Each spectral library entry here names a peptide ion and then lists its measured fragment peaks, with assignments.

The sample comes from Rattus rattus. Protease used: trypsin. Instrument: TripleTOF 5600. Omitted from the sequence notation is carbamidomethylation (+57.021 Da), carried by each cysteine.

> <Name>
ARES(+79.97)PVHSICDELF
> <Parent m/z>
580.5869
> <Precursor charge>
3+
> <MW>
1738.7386
110.068=29,
120.082=156 = imm F,
166.089=226 = y1,
211.127=29,
217.113=29,
245.098=50,
276.063=67 = int(CD),
279.164=57,
288.159=29,
357.198=50,
359.247=67,
424.212=24,
426.209=180 = b4-H3PO4,
438.218=49,
458.707=38,
463.707=57,
467.265=38,
472.704=59 = b8^2+,
491.272=50,
509.273=145,
515.245=57,
524.188=57 = b4,
562.332=60,
563.763=48,
600.255=38 = b10-H2O^2+,
605.279=38,
622.329=86 = b6-H3PO4,
692.318=41 = a6,
720.302=95 = b6,
743.260=48,
809.380=48,
828.416=57,
846.417=62 = b8-H3PO4,
855.398=38,
857.346=105,
857.381=102 = b7,
926.377=29 = b8-H2O,
931.502=31,
938.383=40,
961.570=42,
986.482=22,
988.412=19,
1039.460=76,
1039.482=29 = b9-H2O,
1051.511=29,
1057.492=41 = b9,
1087.355=22,
1105.443=19,
1217.504=176 = b10,
1234.582=108 = b11-H3PO4,
1252.619=38,
1314.532=41 = b11-H2O,
1332.543=394 = b11,
1334.538=50,
1363.636=158,
1433.565=167,
1461.587=999 = b12,
1476.668=114 = b13-H3PO4,
1546.660=105,
1574.646=381 = b13
Estimated confidence: 99%